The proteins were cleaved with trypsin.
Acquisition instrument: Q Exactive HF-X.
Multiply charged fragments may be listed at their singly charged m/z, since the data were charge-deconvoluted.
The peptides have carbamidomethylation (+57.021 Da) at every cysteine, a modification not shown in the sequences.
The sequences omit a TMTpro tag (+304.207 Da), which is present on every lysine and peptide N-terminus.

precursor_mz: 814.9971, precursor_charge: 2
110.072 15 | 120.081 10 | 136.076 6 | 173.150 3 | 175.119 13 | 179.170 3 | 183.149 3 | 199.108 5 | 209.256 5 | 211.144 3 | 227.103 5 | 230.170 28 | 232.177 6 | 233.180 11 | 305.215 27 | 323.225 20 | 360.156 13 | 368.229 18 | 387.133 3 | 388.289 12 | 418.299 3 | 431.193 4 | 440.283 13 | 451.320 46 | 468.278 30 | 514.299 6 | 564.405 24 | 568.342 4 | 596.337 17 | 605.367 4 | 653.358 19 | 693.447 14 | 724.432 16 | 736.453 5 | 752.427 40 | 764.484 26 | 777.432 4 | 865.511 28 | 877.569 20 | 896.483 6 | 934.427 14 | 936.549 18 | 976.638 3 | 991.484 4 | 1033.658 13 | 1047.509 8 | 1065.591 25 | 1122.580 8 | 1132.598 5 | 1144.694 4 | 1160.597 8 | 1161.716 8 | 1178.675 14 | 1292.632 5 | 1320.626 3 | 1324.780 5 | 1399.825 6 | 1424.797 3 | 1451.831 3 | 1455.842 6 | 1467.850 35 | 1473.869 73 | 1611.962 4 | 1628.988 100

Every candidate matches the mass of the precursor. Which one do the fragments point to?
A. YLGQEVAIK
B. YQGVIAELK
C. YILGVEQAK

YQGVIAELK, labeled B.

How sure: firm, 99%
Annotation: 451.320 -> y1+ +K, 564.405 -> y2+ +L, 693.447 -> y3+ +E, 764.484 -> y4+ +A, 877.569 -> y5+ +I, 976.638 -> y6+ +V, 1033.658 -> y7+ +G, 1161.716 -> y8+ +Q, 468.278 -> b1+ +Y, 596.337 -> b2+ +Q, 653.358 -> b3+ +G, 752.427 -> b4+ +V, 865.511 -> b5+ +I, 936.549 -> b6+ +A, 1065.591 -> b7+ +E, 1178.675 -> b8+ +L, 1144.694 -> y8-NH3+, 440.283 -> a1+, 568.342 -> a2+, 724.432 -> a4+, 1628.988 -> parent+, 136.076 -> immonium Y, 305.215 -> tag ion